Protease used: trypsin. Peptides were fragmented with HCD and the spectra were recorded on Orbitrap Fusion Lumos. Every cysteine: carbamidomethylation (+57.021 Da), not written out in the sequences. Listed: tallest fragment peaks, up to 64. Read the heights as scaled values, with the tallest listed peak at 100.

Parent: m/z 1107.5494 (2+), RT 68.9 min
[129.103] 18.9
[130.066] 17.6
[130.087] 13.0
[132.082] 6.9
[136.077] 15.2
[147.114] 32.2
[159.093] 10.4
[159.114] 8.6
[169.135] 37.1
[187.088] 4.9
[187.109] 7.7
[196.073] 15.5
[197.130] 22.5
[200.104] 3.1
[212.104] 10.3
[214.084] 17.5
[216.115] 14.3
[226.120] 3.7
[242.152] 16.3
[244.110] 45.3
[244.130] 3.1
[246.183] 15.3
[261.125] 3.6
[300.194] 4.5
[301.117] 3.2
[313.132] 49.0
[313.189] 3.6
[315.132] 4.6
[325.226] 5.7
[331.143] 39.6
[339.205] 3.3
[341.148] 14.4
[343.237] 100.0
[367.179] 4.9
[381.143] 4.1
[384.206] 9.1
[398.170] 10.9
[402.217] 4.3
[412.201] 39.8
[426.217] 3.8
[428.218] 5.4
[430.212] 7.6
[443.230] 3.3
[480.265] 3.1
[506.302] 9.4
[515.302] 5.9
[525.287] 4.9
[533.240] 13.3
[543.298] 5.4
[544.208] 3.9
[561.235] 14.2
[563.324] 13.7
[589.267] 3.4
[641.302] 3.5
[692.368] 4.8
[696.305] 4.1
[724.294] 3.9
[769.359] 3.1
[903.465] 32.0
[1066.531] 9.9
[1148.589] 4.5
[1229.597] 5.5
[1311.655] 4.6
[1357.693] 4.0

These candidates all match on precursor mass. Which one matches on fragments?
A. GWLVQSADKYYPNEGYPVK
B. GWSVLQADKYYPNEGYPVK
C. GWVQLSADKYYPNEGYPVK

(B)
Number of matched b and y ions: 13 for A, 16 for B and 13 for C.

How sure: very high
Ion assignments:
m/z 147.114: y1+
m/z 246.183: y2+
m/z 343.237: y3+
m/z 506.302: y4+
m/z 563.324: y5+
m/z 692.368: y6+
m/z 903.465: y8+
m/z 1066.531: y9+
m/z 1229.597: y10+
m/z 1357.693: y11+
m/z 244.110: b2+
m/z 331.143: b3+
m/z 430.212: b4+
m/z 543.298: b5+
m/z 1148.589: b10+
m/z 1311.655: b11+
m/z 129.103: y1-H2O+
m/z 130.087: y1-NH3+
m/z 325.226: y3-H2O+
m/z 313.132: b3-H2O+
m/z 412.201: b4-H2O+
m/z 525.287: b5-H2O+
m/z 216.115: a2+
m/z 402.217: a4+
m/z 515.302: a5+
m/z 159.114: int. SV-CO
m/z 169.135: int. PV-CO
m/z 187.109: int. SV
m/z 197.130: int. PV
m/z 200.104: int. QA
m/z 212.104: int. PN
m/z 242.152: int. LQ
m/z 244.130: int. DK
m/z 261.125: int. YP
m/z 300.194: int. SVL
m/z 301.117: int. NEG
m/z 313.189: int. LQA
m/z 315.132: int. QAD
m/z 341.148: int. PNE
m/z 398.170: int. PNEG
m/z 428.218: int. LQAD
m/z 443.230: int. QADK
m/z 561.235: int. PNEGY
m/z 136.077: immonium Y
m/z 159.093: immonium W